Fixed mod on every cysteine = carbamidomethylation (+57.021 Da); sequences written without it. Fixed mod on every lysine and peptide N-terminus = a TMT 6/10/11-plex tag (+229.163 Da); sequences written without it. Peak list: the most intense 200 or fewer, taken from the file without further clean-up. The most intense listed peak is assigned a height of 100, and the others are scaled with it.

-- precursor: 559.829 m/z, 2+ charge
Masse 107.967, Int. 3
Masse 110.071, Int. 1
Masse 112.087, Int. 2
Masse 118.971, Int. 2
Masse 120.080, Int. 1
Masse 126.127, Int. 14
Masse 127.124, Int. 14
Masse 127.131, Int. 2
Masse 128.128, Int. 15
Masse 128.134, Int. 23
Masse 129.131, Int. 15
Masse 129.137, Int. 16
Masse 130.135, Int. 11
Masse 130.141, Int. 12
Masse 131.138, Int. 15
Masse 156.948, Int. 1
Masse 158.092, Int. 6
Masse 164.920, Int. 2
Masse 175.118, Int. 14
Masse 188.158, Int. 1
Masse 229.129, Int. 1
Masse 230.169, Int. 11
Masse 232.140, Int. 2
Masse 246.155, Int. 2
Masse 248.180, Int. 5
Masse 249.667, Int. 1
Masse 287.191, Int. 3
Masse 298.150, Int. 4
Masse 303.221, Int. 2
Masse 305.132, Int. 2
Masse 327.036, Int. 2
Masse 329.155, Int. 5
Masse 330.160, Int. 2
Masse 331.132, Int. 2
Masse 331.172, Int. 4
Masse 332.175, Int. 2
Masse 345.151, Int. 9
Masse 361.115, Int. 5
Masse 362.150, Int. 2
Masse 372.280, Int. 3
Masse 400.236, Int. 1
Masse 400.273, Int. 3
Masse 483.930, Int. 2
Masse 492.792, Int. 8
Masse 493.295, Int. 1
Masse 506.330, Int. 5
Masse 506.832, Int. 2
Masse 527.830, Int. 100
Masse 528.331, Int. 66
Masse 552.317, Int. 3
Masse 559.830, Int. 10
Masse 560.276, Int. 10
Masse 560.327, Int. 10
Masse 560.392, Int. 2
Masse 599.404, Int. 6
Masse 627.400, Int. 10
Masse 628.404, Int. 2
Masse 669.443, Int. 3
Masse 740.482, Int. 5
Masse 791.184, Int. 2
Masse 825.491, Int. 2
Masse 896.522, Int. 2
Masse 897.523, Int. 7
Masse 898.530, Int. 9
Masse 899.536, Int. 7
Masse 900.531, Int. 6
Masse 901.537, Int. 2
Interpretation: GLQVLM(ox)GR 99%
PTMs: oxidation on M6 | Monoisotopic mass: 1117.6481 Da | Matched intensity: 75% | Bond coverage: 6 of 7 | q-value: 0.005 | Precursor neutral mass: 1117.643 Da | Stretches of unproven order: Q3-V4
Annotation:
ion	m/z
y1	175.118
y2	232.140
b1	287.191
b2	400.273
b4	627.400
b5	740.482
y1-NH3	158.092
y3-NH3	362.150
a2	372.280
a4	599.404
parent-CH4SO^2+	527.830
parent^2+	559.830
imm. R-NH3	112.087
cleaved tag	230.169
reporter ion	126.127
reporter ion	127.124
reporter ion	127.131
reporter ion	128.128
reporter ion	128.134
reporter ion	129.131
reporter ion	129.137
reporter ion	130.135
reporter ion	130.141
reporter ion	131.138
parent-CH4SO^2+ M+1	528.331
parent^2+ M+1	560.327
b4 M+1	628.404

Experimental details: This one is from Mus musculus. Affinity purification of biotin-tagged PI3K p110δ from primary mouse CD4+ T cells, compared with control purifications from BirA-only mice, identifies the p110δ interactome. Purifications from unstimulated and TCR-stimulated cells were compared, and the interactome of naïve CD4+ T cells was compared with that of IL-2-expanded T cell blasts. Three independent experiments were TMT10plex-labelled and pooled. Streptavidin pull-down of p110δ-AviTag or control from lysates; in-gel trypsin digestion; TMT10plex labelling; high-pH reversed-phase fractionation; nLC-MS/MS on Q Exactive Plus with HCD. Sample conditions: material: CD4+ T cell blasts; extract: streptavidin affinity purification; mixed: p110δ-AviTag vs control pull-down, unstimulated vs TCR-stimulated. Peptides were produced with trypsin as the protease. Note that the data were acquired on Q Exactive Plus with HCD fragmentation.